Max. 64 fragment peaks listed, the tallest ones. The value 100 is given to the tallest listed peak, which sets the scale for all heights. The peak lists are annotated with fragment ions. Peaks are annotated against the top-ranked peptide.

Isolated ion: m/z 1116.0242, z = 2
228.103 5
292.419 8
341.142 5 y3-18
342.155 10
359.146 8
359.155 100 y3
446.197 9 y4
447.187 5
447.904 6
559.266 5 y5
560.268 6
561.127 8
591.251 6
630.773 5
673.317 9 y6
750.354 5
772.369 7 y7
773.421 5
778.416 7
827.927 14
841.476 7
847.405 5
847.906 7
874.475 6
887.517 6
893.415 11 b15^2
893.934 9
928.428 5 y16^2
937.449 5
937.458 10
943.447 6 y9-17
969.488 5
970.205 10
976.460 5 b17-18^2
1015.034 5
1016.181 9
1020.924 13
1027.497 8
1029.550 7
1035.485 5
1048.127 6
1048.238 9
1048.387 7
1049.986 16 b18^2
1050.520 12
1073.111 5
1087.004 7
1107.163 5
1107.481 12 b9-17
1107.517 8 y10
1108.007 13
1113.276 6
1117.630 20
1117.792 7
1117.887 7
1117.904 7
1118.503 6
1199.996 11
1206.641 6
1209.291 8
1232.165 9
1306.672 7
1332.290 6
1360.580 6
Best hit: YPDENVRYSFSTVNLSPEN
Match confidence: 90%
Next best: none found
PTMs: none | Precursor error: +7.2 ppm | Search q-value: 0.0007 | Protein match: Expressed sequence AI182371 (AI182371, A2AS37) | Location: 67-85 | Species: Mus musculus | Observed mass: 2230.034 Da | Order not fixed by the main ion series: Y1-D3, E4-S9, F10-T12, P17-E18

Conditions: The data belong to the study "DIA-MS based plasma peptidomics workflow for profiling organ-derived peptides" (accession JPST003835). The sample was prepared from Mus musculus. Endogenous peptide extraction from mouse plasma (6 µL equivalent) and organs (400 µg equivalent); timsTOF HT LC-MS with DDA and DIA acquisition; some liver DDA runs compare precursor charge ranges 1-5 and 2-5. Sample details: material: kidney; extract: endogenous peptide extract. Take into account that no protease digestion was applied to these peptides. Spectra from timsTOF HT.